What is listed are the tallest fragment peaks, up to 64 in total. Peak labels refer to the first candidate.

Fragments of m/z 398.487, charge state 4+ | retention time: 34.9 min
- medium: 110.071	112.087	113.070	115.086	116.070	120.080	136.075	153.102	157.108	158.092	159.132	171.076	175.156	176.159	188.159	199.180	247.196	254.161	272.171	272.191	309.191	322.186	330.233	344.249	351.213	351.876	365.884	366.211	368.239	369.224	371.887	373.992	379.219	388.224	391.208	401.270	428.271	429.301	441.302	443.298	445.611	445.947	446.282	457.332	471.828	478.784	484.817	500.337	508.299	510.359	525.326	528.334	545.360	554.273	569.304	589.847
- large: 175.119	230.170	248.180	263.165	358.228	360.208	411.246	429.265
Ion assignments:
| m/z | ion |
|---|---|
| 175.119 | y1 +R |
| 428.271 | y3 +PR |
| 525.326 | y4 +P |
| 263.165 | y4²⁺ |
| 388.224 | y7³⁺ +VK(tmt)T(ph) |
| 358.228 | b1 +(tmt)-Q |
| 429.265 | b2 +A |
| 528.334 | b3 +V |
| 443.298 | b4²⁺ +K(tmt) |
| 157.108 | y1-H2O |
| 158.092 | y1-NH3 |
| 411.246 | y3-NH3 |
| 508.299 | y4-NH3 |
| 484.817 | b5-H3PO4²⁺ |
| 330.233 | a1 |
| 401.270 | a2 |
| 500.337 | a3 |
| 373.992 | precursor-H3PO4⁴⁺ |
| 351.213 | int. PPR |
| 112.087 | immonium R-NH3 |
| 230.170 | tag ion |
Rank 1: (tmt)-QAVK(tmt)T(ph)PPRR
Reliability: near certain, 99%
Modifications: a TMT 6/10/11-plex tag on the N-terminus, a TMT 6/10/11-plex tag on K4 and phosphorylation on T5
Elemental formula: C61[13C]8H122N19[15N]2O19P
Monoisotopic mass: 1589.9173 Da
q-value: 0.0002
Protein match: Bromodomain-containing protein 8 (BRD8, Q9H0E9)
Location: 171-179

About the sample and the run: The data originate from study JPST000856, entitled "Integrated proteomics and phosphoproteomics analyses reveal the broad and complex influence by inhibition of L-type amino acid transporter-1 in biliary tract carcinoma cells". The biological material was derived from Homo sapiens. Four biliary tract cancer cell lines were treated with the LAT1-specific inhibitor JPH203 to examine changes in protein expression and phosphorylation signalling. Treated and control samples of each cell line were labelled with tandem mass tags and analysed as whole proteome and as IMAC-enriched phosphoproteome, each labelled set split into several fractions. Conditions of this sample: strain: KKU-213; material: biliary tract cancer cells; extract: IMAC phosphopeptide enrichment. Proteins were subjected to digestion with trypsin. What were the spectra measured on? Q Exactive.